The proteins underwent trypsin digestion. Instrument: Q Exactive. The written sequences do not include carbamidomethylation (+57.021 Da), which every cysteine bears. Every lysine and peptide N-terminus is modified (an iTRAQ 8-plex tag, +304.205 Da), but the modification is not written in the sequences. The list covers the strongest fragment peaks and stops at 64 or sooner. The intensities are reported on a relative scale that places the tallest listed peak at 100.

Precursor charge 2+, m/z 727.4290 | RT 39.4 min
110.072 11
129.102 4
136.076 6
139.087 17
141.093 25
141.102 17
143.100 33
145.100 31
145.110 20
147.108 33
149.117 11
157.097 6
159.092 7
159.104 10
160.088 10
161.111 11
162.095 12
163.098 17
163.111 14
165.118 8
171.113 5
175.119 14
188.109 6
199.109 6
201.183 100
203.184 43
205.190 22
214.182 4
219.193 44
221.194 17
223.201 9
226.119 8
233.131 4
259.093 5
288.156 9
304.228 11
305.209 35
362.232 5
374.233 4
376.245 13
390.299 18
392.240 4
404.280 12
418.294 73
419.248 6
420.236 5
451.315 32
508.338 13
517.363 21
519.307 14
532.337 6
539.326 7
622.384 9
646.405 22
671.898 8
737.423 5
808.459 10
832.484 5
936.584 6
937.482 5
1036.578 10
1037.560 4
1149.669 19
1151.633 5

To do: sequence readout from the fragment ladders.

The precursor ion (m/z 727.4290, charge 2+) has a neutral mass of 1452.843 Da.

Take water plus a proton (19.018) as the start and read the y series from the C-terminus:
y1 451.315: +432.297 = K(+304.21)
y2 508.338: +57.023 = G
y3 622.384: +114.046 = N
y4 808.459: +186.075 = W
y6 1036.578: +228.119 = tentatively D + L/I, or E + V, order unknown
The gap from the last y ion to the whole peptide (MH+) is 417.27, which corresponds to L/I with the terminal +304.21

b ladder (N-terminus first), start = proton (1.007):
b1 418.294: +417.287 = L/I with the terminal +304.21
b2 517.363: +99.069 = V
b3 646.405: +129.042 = E
b4 832.484: +186.079 = W
The gap from the last b ion to the whole peptide (MH+, less water) is 603.36, which corresponds to an unassigned stretch

The spectrum is assigned to IVEWNGK, calculated mass 1452.855 Da. Note that the steps do not separate L from I.

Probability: 99%
Peak identities:
imm. W	159.09
whole tag	305.21
a1	390.30
b1	418.29
y1	451.32
y2	508.34
b2	517.36
y3	622.38
b3	646.41
y4	808.46
b4	832.48
y6	1036.58